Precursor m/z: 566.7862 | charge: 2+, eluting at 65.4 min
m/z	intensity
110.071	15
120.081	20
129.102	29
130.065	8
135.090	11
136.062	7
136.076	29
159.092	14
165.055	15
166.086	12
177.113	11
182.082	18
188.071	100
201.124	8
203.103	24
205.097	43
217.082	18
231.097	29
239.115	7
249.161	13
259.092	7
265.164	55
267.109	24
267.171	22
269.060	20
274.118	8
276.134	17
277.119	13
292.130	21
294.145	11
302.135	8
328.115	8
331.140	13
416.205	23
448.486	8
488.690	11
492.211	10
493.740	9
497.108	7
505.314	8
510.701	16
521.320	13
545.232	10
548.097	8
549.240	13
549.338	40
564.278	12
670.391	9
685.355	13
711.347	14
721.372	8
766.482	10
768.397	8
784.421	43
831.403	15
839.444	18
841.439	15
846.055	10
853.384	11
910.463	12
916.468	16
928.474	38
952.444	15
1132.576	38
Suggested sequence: KELENAVGSW
Estimated confidence: highly likely
Modified residues: none; Molecular formula: C50H77N13O17; Theoretical neutral mass: 1131.5560 Da; Precursor error: +1.6 ppm; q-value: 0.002; Protein: Nesprin-1 (SYNE1, Q8NF91); Location: 7715-7724; Organism: Homo sapiens; Precursor neutral mass: 1131.558 Da; Residues whose order the peaks leave open: K1-A6
Annotation: {"159.092": "immonium W", "205.097": "y1+", "274.118": "y2-H2O+", "292.130": "y2+", "331.140": "y3-H2O+", "685.355": "b6+", "784.421": "b7+", "841.439": "b8+", "910.463": "b9-H2O+", "928.474": "b9+"}

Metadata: Species sampled: Homo sapiens. Sample details: material: primary tumor tissue (sigmoid colon); clinical group: colon adenocarcinoma; extract: HLA class I peptides (W6/32 immunoprecipitation). No protease was added before measurement. The mass spectrometer used for acquisition was Orbitrap Ascend.